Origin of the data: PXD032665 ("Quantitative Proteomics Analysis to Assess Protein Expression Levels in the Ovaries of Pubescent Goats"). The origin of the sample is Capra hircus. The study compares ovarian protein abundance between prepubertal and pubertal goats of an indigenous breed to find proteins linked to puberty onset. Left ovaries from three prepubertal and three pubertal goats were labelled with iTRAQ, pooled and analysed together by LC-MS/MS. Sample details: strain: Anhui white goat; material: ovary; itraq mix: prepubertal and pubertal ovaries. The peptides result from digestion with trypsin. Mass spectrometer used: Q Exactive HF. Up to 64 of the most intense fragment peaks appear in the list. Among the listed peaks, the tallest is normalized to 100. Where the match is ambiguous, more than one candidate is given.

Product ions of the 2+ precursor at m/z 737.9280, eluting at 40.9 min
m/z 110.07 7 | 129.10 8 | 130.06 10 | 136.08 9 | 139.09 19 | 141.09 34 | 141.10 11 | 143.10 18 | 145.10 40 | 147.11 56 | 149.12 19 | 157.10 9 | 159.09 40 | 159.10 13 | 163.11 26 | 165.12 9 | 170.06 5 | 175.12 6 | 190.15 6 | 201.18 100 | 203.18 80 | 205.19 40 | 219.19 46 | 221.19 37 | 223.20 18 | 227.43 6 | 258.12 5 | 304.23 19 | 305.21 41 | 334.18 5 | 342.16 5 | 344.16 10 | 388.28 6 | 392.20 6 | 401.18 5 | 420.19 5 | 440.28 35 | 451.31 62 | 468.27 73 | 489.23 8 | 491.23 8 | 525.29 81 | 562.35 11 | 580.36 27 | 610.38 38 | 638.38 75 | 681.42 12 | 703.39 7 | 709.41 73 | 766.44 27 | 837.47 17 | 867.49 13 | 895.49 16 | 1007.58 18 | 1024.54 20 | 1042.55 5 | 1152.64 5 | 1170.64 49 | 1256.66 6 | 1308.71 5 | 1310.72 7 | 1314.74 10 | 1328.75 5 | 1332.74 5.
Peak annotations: 136.08 = Y immonium, 159.09 = W immonium, 258.12 = AW internal, 440.28 = a1, 451.31 = y1, 468.27 = b1, 525.29 = b2, 562.35 = y2-H2O, 580.36 = y2, 610.38 = a3, 638.38 = b3, 681.42 = a4, 709.41 = b4, 766.44 = y3, 837.47 = y4, 867.49 = a5, 895.49 = b5, 1007.58 = y6, 1024.54 = b6
Potential peptides:
1. (itraq8)-YGLAWEK(itraq8) - 99%
PTMs: an iTRAQ 8-plex tag on the N-terminus and an iTRAQ 8-plex tag on K7 | Chemical formula: C56[13C]14H107N15[15N]2O17 | Theoretical neutral mass: 1473.8441 Da | Precursor error: -1.8 ppm | Intensity explained: 43% | Bond coverage: 6 of 6 | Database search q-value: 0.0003